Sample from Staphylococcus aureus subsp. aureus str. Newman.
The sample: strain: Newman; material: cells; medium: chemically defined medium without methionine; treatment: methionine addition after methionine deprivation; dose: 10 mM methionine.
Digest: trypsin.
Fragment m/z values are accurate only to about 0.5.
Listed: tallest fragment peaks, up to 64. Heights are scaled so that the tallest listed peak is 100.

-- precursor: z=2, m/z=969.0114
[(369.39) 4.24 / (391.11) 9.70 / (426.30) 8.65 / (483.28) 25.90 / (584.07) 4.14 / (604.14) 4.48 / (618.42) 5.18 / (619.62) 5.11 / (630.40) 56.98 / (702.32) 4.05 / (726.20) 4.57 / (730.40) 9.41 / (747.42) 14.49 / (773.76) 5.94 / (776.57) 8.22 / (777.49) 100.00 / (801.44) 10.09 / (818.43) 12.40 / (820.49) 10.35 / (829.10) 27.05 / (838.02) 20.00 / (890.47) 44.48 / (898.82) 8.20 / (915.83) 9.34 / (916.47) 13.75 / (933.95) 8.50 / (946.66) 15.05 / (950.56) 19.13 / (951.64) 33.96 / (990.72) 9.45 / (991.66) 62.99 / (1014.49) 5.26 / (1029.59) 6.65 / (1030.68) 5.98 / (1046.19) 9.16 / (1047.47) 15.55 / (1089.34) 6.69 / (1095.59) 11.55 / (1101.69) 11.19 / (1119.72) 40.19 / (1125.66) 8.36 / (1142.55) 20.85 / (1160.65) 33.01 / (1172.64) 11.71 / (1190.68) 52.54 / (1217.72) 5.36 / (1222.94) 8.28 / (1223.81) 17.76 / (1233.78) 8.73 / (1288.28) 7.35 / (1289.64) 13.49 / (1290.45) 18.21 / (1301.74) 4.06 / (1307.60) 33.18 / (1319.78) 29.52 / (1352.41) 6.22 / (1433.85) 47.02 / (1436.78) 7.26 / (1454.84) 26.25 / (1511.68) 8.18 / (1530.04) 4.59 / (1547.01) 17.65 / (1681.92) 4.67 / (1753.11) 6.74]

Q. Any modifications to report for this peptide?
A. Yes. To be listed: a heavy SILAC label on R17.

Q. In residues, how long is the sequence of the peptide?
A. It has 17 residues.

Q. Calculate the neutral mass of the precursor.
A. It comes to 1936.008 Da, via (m/z − 1.00728) × 2.

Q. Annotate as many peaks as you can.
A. y3 +LAR(+10) at 369.39; y4 +G at 426.30; y5 +G at 483.28; y6 +F at 630.40; y7 +F at 777.49; y8 +L at 890.47; y9 +T at 991.66; y10 +Q at 1119.72; y11 +A at 1190.68; y12 +E at 1319.78; y13 +N at 1433.85; y14 +L at 1547.01; y15^2+ +Q at 838.02; b3 +VYQ at 391.11; b5 +LN at 618.42; b6 +E at 747.42; b7 +A at 818.43; b8 +Q at 946.66; b9 +T at 1047.47; b10 +L at 1160.65; b11 +F at 1307.60; b12 +F at 1454.84; b13 +G at 1511.68; b15 +GL at 1681.92; b16 +A at 1753.11; y10-H2O at 1101.69; y11-H2O at 1172.64; y12-H2O at 1301.74; y15-H2O^2+ at 829.10; b6-NH3 at 730.40; b7-NH3 at 801.44; b9-H2O at 1029.59; b10-H2O at 1142.55; b11-H2O at 1289.64; b12-H2O at 1436.78

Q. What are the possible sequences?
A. VYQLNEAQTLFFGGLAR(+10) [high]

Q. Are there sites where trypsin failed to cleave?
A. Missed sites: 0.